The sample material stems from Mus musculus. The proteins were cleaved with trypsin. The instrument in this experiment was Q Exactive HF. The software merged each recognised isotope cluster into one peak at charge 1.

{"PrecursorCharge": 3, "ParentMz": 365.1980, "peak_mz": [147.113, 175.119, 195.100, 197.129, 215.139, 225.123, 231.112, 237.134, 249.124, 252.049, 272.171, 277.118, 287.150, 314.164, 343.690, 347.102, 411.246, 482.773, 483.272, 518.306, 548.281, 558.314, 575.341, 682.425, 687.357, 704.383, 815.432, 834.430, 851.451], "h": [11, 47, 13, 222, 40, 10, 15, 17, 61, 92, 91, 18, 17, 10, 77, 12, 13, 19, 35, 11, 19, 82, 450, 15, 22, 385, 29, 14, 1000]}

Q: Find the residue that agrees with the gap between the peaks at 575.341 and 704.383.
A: They sit 129.042 apart, and that matches glutamate (E) (residue mass 129.043).

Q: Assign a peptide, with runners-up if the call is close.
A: ELFEFRPR
Confidence: 99%
Not ruled out: none close

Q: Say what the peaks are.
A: y1 = 175.119, a2 = 215.139, b2-H2O = 225.123, int. FE-CO = 249.124, y2 = 272.171, int. FE = 277.118, y5-H2O²⁺ = 343.690, y3-NH3 = 411.246, y7²⁺ = 482.773, y4-NH3 = 558.314, y4 = 575.341, y5-NH3 = 687.357, y5 = 704.383, y6-NH3 = 834.430, y6 = 851.451

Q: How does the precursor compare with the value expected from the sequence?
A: Computed m/z 365.1978, giving +0.5 ppm error.

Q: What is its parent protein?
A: Insulin receptor substrate 2 (Irs2, P81122), residues 293 to 300.

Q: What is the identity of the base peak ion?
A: m/z 851.451 is labelled y6, which refers to the last 6 residues (FEFRPR), charge 1+.

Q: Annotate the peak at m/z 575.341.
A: m/z 575.341 corresponds to y4, i.e. the last 4 residues (FRPR), charge 1+.